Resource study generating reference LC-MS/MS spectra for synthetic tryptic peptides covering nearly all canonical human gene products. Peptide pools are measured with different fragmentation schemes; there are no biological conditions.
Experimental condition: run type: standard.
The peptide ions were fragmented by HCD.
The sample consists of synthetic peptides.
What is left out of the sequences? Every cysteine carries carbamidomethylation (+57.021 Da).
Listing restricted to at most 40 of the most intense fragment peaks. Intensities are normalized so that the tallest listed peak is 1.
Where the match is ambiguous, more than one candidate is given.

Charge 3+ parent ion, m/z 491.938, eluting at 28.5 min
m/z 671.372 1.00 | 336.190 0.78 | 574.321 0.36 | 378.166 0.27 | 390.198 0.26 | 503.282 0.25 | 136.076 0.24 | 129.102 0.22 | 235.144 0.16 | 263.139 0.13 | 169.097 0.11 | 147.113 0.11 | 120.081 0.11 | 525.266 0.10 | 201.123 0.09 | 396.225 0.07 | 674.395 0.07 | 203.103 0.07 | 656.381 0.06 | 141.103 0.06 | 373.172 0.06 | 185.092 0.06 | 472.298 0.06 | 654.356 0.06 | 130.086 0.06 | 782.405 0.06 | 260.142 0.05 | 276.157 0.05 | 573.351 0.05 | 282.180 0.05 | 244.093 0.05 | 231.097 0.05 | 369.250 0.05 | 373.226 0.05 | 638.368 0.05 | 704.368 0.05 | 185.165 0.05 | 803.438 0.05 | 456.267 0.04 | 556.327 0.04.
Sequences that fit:
1. MKLVTTEPAINEK	very strong, 99%
PTMs: none; Intensity explained: 79%; Backbone bonds with an ion: 11 of 12; Observed mass: 1472.792 Da
Fragment assignments:
m/z 671.372 1.00 "y6" | 336.190 0.78 "y6++" | 574.321 0.36 "y5" | 378.166 0.27 "?" | 390.198 0.26 "y3" | 503.282 0.25 "y4" | 136.076 0.24 "?" | 129.102 0.22 "y1-H2O" | 235.144 0.16 "?" | 263.139 0.13 "?" | 169.097 0.11 "internal PA" | 147.113 0.11 "y1" | 120.081 0.11 "?" | 525.266 0.10 "internal PAINE" | 201.123 0.09 "internal VT" | 396.225 0.07 "internal PAIN" | 674.395 0.07 "b6" | 203.103 0.07 "internal TT" | 656.381 0.06 "b6-H2O" | 141.103 0.06 "internal PA-CO" | 373.172 0.06 "y3-NH3" | 185.092 0.06 "internal TT-H2O" | 472.298 0.06 "b4" | 654.356 0.06 "y6-NH3" | 130.086 0.06 "y1-NH3" | 782.405 0.06 "y7-H2O" | 260.142 0.05 "b2" | 276.157 0.05 "y2" | 573.351 0.05 "b5" | 282.180 0.05 "internal PAI" | 244.093 0.05 "internal NE" | 231.097 0.05 "internal TE" | 369.250 0.05 "?" | 373.226 0.05 "b3" | 638.368 0.05 "?" | 704.368 0.05 "?" | 185.165 0.05 "?" | 803.438 0.05 "b7" | 456.267 0.04 "?" | 556.327 0.04 "b5-NH3".